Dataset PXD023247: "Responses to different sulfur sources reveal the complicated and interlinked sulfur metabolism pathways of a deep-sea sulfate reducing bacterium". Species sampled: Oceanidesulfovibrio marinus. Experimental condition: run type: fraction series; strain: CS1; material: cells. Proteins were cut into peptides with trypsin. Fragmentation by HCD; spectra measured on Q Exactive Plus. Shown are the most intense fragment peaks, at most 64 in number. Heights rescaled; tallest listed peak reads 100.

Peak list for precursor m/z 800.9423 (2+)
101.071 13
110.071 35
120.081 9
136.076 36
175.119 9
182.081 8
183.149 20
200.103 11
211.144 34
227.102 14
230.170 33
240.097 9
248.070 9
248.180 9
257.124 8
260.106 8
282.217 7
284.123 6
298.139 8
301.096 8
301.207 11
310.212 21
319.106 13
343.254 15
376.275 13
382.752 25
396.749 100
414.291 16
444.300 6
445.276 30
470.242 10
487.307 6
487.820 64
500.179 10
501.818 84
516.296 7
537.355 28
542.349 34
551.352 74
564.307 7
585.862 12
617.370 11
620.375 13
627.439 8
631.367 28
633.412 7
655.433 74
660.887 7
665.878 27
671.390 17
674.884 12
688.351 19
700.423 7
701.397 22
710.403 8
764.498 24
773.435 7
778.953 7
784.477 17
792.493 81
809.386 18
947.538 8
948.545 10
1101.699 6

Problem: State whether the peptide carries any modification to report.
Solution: Yes, a TMT 6/10/11-plex tag on the N-terminus and carbamidomethylation on C9.

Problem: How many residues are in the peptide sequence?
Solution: It contains 12 residues.

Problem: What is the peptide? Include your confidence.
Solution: (tmt)-AIQLHPLVC(cam)SAY
Posterior probability: 99%
Other candidates: nothing close

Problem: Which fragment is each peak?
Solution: 101.071 (immonium Q), 110.071 (immonium H), 136.076 (immonium Y), 182.081 (y1), 183.149 (int. PL-28), 211.144 (int. PL), 230.170 (intact tag), 248.070 (int. C(cam)S), 260.106 (int. VC(cam)), 301.096 (int. C(cam)SA-18), 301.207 (b1), 310.212 (int. PLV), 319.106 (int. C(cam)SA), 414.291 (b2), 445.276 (b6^2+), 470.242 (int. PLVC(cam)), 500.179 (y4), 501.818 (b7^2+), 542.349 (b3), 551.352 (b8^2+), 627.439 (a4), 631.367 (b9^2+), 655.433 (b4), 665.878 (b10-18^2+), 674.884 (b10^2+), 701.397 (b11-18^2+), 710.403 (b11^2+), 764.498 (a5), 792.493 (b5), 809.386 (y7), 1101.699 (b8)

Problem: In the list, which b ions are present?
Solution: b1, b2, b3, b4, b5, b6, b7, b8, b9, b10 and b11.

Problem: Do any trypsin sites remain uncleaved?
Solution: No, none.